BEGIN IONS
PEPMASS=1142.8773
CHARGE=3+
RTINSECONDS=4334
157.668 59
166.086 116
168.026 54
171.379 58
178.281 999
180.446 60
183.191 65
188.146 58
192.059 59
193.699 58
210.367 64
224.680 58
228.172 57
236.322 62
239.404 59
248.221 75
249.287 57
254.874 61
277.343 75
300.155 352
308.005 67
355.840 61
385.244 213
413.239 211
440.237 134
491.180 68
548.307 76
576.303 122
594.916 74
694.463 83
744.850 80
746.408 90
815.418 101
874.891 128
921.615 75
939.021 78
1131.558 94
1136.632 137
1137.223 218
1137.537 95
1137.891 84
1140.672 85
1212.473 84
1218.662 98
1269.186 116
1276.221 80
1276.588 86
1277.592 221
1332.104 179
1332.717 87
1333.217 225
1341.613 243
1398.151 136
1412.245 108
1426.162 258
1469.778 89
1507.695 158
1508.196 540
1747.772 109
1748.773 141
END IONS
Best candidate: LADIYGIETQDIYAIGDSPNDLSM[Oxidation]FEVAGHR (confidence 0.45) / LADLYGIETQDIYAIGDSPNDLSM[Oxidation]FEVAGHR (confidence 0.45)
Leucine and isoleucine cannot be told apart here.
Fragment ions, taking the likeliest candidate: 1508.196 -> y27^2 M+1 | 300.155 -> b3 | 1426.162 -> y26^2 | 1277.592 -> y11 | 385.244 -> a4 | 413.239 -> b4 | 1332.104 -> y24-H2O^2 | 1507.695 -> y27^2 | 1748.773 -> y16 M+1 | 440.237 -> y4 | 576.303 -> b5 | 1747.772 -> y16 | 815.418 -> y7 | 746.408 -> b7 | 1276.588 -> y23^2 | 744.850 -> y13^2 | 548.307 -> a5

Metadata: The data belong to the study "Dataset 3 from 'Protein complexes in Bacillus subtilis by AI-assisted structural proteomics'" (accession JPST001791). Taxonomy: Bacillus subtilis subsp. subtilis str. 168. Proteins were proteolysed with trypsin. Spectrometer: Orbitrap Fusion Lumos.